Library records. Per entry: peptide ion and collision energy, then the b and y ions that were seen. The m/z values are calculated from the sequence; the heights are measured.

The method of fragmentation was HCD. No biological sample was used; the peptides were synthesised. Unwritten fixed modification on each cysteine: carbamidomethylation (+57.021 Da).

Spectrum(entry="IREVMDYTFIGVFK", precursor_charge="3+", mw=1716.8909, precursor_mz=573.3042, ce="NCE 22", mass_to_charge=np.array([147.113, 282.181, 294.181, 355.715, 372.689, 393.250, 406.239, 450.271, 454.221, 487.771, 498.303, 504.745, 545.284, 563.355, 578.279, 629.344, 663.332, 710.424, 712.866, 724.860, 744.371, 802.911, 811.471, 907.434, 974.535, 1008.482, 1089.562, 1155.550]), intensity=np.array([900, 500, 1500, 1300, 1801, 500, 2100, 4900, 1600, 1200, 1700, 3401, 900, 6201, 700, 1400, 400, 10000, 600, 600, 6899, 500, 6201, 3999, 1000, 1600, 900, 1300]), label=["y1", "y5++", "y2", "y6++", "b6++", "y3", "y7++", "y4", "b7++", "y8++", "b4", "b8++", "y9++", "y5", "b9++", "b5", "b11++", "y6", "b12++", "y12++", "b6", "y13++", "y7", "b7", "y8", "b8", "y9", "b9"])

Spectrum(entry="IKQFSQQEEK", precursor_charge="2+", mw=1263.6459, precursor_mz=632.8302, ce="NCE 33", mass_to_charge=np.array([147.113, 242.186, 276.155, 370.245, 405.198, 533.257, 576.288, 661.315, 748.347, 895.416, 1023.474, 1151.569]), intensity=np.array([1500, 3501, 1200, 2700, 700, 1200, 6699, 900, 4800, 8501, 10000, 800]), label=["y1", "b2", "y2", "b3", "y3", "y4", "y9++", "y5", "y6", "y7", "y8", "y9"])

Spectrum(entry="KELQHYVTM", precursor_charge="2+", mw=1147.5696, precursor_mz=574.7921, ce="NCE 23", mass_to_charge=np.array([150.058, 251.106, 350.174, 400.208, 449.743, 499.287, 500.267, 513.238, 636.346, 650.297, 799.410, 891.439, 898.478, 999.526, 1020.482]), intensity=np.array([909, 8184, 454, 2273, 5908, 454, 10000, 454, 1818, 909, 1818, 454, 7729, 909, 909]), label=["y1", "y2", "y3", "b6++", "b7++", "b4", "b8++", "y4", "b5", "y5", "b6", "y7", "b7", "b8", "y8"])

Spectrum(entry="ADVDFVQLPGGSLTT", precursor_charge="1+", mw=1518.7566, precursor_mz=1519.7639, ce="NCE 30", mass_to_charge=np.array([187.071, 221.113, 286.140, 401.167, 548.235, 632.325, 647.304, 745.409, 775.362, 873.468, 888.446]), intensity=np.array([100, 100, 200, 700, 1899, 10000, 1300, 1600, 1000, 200, 1200]), label=["b2", "y2", "b3", "b4", "b5", "y7", "b6", "y8", "b7", "y9", "b8"])

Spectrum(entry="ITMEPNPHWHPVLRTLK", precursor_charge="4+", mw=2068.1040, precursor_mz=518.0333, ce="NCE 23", mass_to_charge=np.array([147.113, 215.139, 413.779, 461.938, 475.222, 482.309, 532.304, 575.318, 618.998, 622.287, 630.430, 641.673, 643.878, 652.681, 692.404, 749.425, 797.952, 826.551, 862.473]), intensity=np.array([102, 4082, 1531, 408, 306, 102, 9492, 1224, 8979, 204, 204, 102, 204, 9082, 1735, 204, 10000, 408, 1837]), label=["y1", "b2", "y7++", "y11+++", "b4", "y8++", "y13+++", "y14+++", "y15+++", "b10++", "y5", "b16+++", "y10++", "y16+++", "y11++", "y12++", "y13++", "y7", "y14++"])

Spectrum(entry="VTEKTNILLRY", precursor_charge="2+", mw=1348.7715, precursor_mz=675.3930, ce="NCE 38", mass_to_charge=np.array([182.081, 201.123, 338.182, 451.266, 458.261, 510.814, 559.309, 564.350, 575.335, 584.856, 625.859, 673.352, 677.434, 786.436, 791.477, 892.525, 1020.620, 1149.663, 1250.710]), intensity=np.array([400, 1200, 1400, 1600, 100, 1200, 300, 3301, 100, 200, 400, 200, 2000, 100, 5000, 10000, 3000, 2400, 800]), label=["y1", "b2", "y2", "y3", "b4", "y8++", "b5", "y4", "y9++", "b10++", "y10++", "b6", "y5", "b7", "y6", "y7", "y8", "y9", "y10"])